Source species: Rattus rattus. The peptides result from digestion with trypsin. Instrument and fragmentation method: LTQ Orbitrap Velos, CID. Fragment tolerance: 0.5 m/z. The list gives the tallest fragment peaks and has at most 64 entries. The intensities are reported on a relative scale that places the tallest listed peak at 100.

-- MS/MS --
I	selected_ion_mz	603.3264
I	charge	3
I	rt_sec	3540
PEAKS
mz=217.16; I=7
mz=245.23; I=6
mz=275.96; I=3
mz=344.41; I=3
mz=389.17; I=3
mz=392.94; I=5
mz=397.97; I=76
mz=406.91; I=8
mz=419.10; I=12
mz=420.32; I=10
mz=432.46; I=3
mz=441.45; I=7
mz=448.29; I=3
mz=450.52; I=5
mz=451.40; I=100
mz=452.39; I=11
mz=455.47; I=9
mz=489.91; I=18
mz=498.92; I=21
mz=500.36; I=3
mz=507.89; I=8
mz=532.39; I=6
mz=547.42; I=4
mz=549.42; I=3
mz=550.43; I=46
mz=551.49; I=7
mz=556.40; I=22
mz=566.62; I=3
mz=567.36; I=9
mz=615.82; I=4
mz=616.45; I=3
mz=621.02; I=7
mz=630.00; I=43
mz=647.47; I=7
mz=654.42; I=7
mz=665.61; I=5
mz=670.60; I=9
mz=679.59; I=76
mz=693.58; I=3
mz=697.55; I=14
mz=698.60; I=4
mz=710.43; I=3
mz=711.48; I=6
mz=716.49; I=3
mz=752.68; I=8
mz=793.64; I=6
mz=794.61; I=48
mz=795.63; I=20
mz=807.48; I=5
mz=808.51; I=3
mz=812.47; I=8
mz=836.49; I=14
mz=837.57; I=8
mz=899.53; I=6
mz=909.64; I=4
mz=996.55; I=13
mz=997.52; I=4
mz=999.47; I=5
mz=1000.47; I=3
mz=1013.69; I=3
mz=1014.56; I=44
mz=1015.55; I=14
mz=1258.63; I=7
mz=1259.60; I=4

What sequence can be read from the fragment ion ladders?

The neutral mass calculated from the precursor m/z 603.3264 and charge 3+ is 1806.957 Da.

Starting from water plus a proton (19.018), the y series reads from the C-terminus:
y1 451.40: +432.38 = K(+304.21)
y2 550.43: +99.03 = V
y3 697.55: +147.12 = F
y4 794.61: +97.06 = P
y5 909.64: +115.03 = D
Step from the last y ion to MH+: 898.32 = an unresolved gap

In the b series, reading runs from the N-terminus and begins at a proton (1.007):
b2 567.36: +566.35 = maybe D + F, or D + M(+15.99), or M + M, or V + Y, after taking off the terminal +304.21; order not shown
b3 654.42: +87.06 = S
b4 711.48: +57.06 = G
b5 812.47: +100.99 = T
b6 899.53: +87.06 = S
b7 1014.56: +115.03 = D
b9 1258.63: +244.07 = maybe D + E, or F + P, or L/I + M, or M(+15.99) + P; order not shown
Final b -> MH+ less water: 531.32 = maybe K(+304.21) + V; order not shown

Together the steps give [566.35]SGTSDPFVK[+304.2054], with each open stretch written as its mass.

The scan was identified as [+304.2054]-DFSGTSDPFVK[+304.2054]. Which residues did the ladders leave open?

566.35: [+304.2054]-DF, 566.301 by calculation
The whole peptide comes to 1806.961 Da, against 1806.957 measured.

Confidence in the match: secure, 99%
Identified fragments: 451.40 is y1; 550.43 is y2; 275.96 is y2++; 697.55 is y3; 794.61 is y4; 909.64 is y5; 455.47 is y5++; 567.36 is b2; 654.42 is b3; 711.48 is b4; 812.47 is b5; 406.91 is b5++; 899.53 is b6; 450.52 is b6++; 1014.56 is b7; 507.89 is b7++; 556.40 is b8++; 1258.63 is b9; 630.00 is b9++; 679.59 is b10++; 489.91 is y6-H2O++; 547.42 is b8-H2O++; 670.60 is b10-H2O++; 397.97 is b5-H2O++ or y4++; 498.92 is y6++ or b7-H2O++; 996.55 is y6 or b7-H2O; 452.39 is y1 iso1; 551.49 is y2 iso1; 698.60 is y3 iso1; 795.63 is y4 iso1; 1015.55 is b7 iso1; 1259.60 is b9 iso1